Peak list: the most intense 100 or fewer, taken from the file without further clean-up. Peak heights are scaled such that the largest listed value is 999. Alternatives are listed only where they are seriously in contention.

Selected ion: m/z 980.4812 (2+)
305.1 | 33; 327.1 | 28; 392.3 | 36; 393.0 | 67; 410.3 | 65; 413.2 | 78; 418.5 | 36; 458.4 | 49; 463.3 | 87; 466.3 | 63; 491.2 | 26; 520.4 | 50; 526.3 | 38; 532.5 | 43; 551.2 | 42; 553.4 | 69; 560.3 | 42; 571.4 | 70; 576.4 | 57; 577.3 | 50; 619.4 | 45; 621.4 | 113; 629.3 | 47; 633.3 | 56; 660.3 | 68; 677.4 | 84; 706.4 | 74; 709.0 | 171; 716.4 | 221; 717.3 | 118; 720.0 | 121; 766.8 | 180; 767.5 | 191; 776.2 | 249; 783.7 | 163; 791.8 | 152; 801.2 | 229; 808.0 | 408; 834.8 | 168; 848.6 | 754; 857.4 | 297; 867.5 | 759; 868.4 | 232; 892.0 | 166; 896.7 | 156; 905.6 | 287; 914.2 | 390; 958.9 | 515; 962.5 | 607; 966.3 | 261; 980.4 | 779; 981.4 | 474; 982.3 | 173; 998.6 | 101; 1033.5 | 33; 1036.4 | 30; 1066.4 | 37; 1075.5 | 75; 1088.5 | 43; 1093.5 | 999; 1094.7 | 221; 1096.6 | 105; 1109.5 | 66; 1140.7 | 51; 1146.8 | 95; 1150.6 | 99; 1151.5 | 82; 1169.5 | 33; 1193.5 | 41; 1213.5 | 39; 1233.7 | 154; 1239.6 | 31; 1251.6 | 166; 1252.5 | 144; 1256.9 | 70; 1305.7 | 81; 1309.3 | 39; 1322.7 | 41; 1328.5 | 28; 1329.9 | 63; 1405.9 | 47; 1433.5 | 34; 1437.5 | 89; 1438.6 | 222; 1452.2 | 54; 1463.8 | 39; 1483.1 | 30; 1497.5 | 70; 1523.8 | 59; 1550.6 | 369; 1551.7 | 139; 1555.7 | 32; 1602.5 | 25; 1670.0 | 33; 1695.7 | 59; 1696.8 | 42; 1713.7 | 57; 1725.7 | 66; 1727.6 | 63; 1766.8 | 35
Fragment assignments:
ion	m/z
y3-H2O	392.3
y3	410.3
y6	709.0
b15(2+)	776.2
b16-H2O(2+)	848.6
b16(2+) or y16-H2O(2+)	857.4
y8 or b8	867.5
b17(2+)	914.2
b9-H2O or y9-H2O	962.5
y10	1093.5
y10 iso1	1094.7
b11	1150.6
b11 iso1	1151.5
b12-H2O	1233.7
b12	1251.6
b12 iso1	1252.5
b14	1437.5
b15	1550.6
b15 iso1	1551.7
b16-H2O	1695.7
b16-H2O iso1	1696.8
Interpretation: VEESGEHVILGTGELYLD
Confidence: firm
Modifications: none
Molecular formula: C86H134N20O32
Precursor error: +0.3 ppm
Bond coverage: 6 of 17
Species: Homo sapiens
Measured neutral mass: 1958.948 Da
Order not fixed by the main ion series: V1-V8, I9-G11, G13-E14, Y16-L17

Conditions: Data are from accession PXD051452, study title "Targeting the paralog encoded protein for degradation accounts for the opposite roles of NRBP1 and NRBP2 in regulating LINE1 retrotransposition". The biological source of the sample is Homo sapiens. Conditions of this sample: strain: MCF-7; material: cells; extract: immunoprecipitate, in-gel trypsin digest. The proteins were cleaved with trypsin. Fragment m/z values are accurate only to about 0.5.